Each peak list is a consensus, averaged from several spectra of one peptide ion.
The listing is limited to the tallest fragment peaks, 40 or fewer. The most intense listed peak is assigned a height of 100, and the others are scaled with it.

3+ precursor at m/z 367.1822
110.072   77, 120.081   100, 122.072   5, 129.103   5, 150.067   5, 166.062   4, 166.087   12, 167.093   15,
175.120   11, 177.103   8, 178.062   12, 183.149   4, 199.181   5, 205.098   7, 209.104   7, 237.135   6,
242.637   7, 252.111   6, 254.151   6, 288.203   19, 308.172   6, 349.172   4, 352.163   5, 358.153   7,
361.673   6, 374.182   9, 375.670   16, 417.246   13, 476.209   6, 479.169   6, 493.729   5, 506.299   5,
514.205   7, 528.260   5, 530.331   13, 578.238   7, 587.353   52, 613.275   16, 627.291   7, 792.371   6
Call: IGHGFDVHAF (99%)
Mods: none | Matched intensity: 50% | Bonds covered: 5 of 9 | Species: Escherichia coli | Residues whose order the peaks leave open: G2-H3, G4-D6, H8-A9
Assigned peaks: {"immonium H": 110.072, "immonium F": 120.081, "y1+": 166.087, "int. GF-CO": 177.103, "int. GF": 205.098, "int. HA": 209.104, "int. VH": 237.135, "int. GHG": 252.111, "b3+": 308.172, "int. DVH": 352.163, "y3+": 374.182, "y9++": 493.729, "b6+": 627.291, "y7+": 792.371}

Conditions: The sample derives from Escherichia coli. The method of fragmentation was HCD.